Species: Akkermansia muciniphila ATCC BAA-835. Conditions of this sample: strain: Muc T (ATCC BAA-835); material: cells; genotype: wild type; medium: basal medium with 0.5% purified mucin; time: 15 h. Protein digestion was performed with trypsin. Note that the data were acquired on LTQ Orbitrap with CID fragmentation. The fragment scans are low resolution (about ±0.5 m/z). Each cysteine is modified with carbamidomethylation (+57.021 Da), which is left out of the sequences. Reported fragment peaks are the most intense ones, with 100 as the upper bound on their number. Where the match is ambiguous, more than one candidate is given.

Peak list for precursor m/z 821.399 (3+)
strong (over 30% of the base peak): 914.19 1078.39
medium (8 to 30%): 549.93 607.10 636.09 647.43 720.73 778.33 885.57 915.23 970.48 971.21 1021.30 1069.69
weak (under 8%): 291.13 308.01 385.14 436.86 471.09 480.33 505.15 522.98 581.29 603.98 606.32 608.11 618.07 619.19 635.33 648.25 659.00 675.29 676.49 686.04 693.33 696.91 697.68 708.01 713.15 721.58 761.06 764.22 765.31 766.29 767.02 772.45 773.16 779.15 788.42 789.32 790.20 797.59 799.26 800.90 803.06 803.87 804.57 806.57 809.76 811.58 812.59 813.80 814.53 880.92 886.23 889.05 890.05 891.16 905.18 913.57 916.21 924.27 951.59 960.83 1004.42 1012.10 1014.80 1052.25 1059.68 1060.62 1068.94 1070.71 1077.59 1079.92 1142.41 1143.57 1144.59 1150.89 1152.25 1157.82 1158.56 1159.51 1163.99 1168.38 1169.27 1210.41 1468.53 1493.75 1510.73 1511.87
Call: FCNTLGLTYVSCSPYRVPTAR
Posterior probability: 90%
Modified residues: only the fixed ones
Elemental formula: C108H168N30O32S2
Monoisotopic mass: 2461.1882 Da
Explained intensity: 49%
Protein match: Pyruvate, phosphate dikinase (Amuc_1974, B2UNS1)
Position in protein: 883-903
Order not shown by the fragments: F1-C2, T8-Y9, S11-P14, Y15-R21
Assigned peaks:
647.43 → y11 2+
696.91 → y12 2+
885.57 → y15 2+
914.19 → y16 2+
970.48 → y17 2+
1021.30 → y18 2+
1078.39 → y19 2+
308.01 → b2
636.09 → b5
806.57 → b7
800.90 → b14 2+
505.15 → b4-H2O
788.42 → b7-H2O
789.32 → b7-NH3
778.33 → y13 2+ or a7
790.20 → b7-NH3 13C